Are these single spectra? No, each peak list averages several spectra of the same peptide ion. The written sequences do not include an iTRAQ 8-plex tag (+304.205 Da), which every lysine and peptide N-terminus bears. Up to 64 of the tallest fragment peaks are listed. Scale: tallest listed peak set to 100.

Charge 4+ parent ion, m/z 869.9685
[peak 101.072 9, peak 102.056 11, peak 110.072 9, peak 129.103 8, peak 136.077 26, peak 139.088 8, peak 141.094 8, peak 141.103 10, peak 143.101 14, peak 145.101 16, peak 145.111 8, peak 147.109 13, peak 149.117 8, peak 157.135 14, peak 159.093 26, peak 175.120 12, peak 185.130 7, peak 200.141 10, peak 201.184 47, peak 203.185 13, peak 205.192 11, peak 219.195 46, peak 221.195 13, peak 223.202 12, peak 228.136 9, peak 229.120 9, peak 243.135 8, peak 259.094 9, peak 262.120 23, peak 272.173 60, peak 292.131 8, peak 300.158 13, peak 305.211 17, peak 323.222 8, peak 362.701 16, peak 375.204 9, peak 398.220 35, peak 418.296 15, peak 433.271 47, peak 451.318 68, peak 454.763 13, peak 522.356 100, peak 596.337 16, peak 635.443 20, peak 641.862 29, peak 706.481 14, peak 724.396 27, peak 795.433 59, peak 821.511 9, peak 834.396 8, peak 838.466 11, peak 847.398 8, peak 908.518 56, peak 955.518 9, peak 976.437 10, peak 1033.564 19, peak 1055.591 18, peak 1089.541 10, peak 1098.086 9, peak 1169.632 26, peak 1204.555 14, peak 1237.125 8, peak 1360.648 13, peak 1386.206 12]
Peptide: QYQALFNLEGVDLEFRDEALDAIAK
Match confidence: very high
Modifications: only the fixed ones | Share of listed intensity explained: 56% | Bonds covered: 15 of 24 | Protein match: ATP-dependent Clp protease ATP-binding subunit ClpX (clpX, P0A6H1)
Annotation:
[peak 101.072 9 imm Q, peak 102.056 11 imm E, peak 110.072 9 unassigned, peak 129.103 8 unassigned, peak 136.077 26 imm Y, peak 139.088 8 unassigned, peak 141.094 8 unassigned, peak 141.103 10 unassigned, peak 143.101 14 unassigned, peak 145.101 16 unassigned, peak 145.111 8 unassigned, peak 147.109 13 unassigned, peak 149.117 8 unassigned, peak 157.135 14 internal AL-28, peak 159.093 26 unassigned, peak 175.120 12 unassigned, peak 185.130 7 internal AL, peak 200.141 10 internal NL-28, peak 201.184 47 unassigned, peak 203.185 13 unassigned, peak 205.192 11 unassigned, peak 219.195 46 unassigned, peak 221.195 13 unassigned, peak 223.202 12 unassigned, peak 228.136 9 internal NL, peak 229.120 9 internal DL, peak 243.135 8 internal LE, peak 259.094 9 unassigned, peak 262.120 23 internal FN, peak 272.173 60 unassigned, peak 292.131 8 internal YQ, peak 300.158 13 internal LEG, peak 305.211 17 intact tag, peak 323.222 8 unassigned, peak 362.701 16 unassigned, peak 375.204 9 internal LFN, peak 398.220 35 unassigned, peak 418.296 15 unassigned, peak 433.271 47 b1, peak 451.318 68 y1, peak 454.763 13 unassigned, peak 522.356 100 y2, peak 596.337 16 b2, peak 635.443 20 y3, peak 641.862 29 unassigned, peak 706.481 14 y4, peak 724.396 27 b3, peak 795.433 59 b4, peak 821.511 9 y5, peak 834.396 8 unassigned, peak 838.466 11 unassigned, peak 847.398 8 unassigned, peak 908.518 56 b5, peak 955.518 9 y14^2, peak 976.437 10 unassigned, peak 1033.564 19 y16^2, peak 1055.591 18 b6, peak 1089.541 10 unassigned, peak 1098.086 9 y17^2, peak 1169.632 26 b7, peak 1204.555 14 unassigned, peak 1237.125 8 unassigned, peak 1360.648 13 unassigned, peak 1386.206 12 b21^2]

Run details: Sample species: Escherichia coli. Fragmentation was carried out by HCD.